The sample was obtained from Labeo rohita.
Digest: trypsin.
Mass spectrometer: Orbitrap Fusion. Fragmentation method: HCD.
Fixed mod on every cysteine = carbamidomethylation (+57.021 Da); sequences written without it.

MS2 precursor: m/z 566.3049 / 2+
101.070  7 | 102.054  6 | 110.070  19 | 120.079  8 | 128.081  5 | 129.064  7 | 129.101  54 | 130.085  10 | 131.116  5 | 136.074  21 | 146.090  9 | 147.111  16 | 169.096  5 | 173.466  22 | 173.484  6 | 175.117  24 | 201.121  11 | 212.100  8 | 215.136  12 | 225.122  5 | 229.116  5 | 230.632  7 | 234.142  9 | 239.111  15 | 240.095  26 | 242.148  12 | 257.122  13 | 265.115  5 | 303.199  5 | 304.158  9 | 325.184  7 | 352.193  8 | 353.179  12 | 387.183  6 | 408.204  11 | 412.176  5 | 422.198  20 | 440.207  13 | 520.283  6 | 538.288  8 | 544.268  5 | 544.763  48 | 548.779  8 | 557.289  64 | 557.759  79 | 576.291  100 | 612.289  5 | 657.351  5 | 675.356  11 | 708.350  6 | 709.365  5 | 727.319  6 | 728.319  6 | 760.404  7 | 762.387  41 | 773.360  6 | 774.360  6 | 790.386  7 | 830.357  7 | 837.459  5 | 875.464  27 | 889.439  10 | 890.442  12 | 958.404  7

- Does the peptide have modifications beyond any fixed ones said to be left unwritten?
  Modifications to report: none.

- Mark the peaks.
  147.111: y1 +K
234.142: y2 +S
408.204: y4 +SS
576.291: y6 +PA
675.356: y7 +V
762.387: y8 +S
875.464: y9 +I
257.122: b2 +QQ
129.101: y1-H2O
130.085: y1-NH3
657.351: y7-H2O
239.111: b2-H2O
240.095: b2-NH3
352.193: b3-H2O
353.179: b3-NH3
440.207: b4-NH3
538.288: b5-H2O
101.070: a1
557.289: parent-H2O^2+

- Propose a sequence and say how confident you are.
    QQISVPASSSK	0.99

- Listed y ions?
  y1, y2, y4, y6, y7, y8 and y9.

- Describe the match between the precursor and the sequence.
  Theory gives m/z 566.3039; the error is then +1.8 ppm.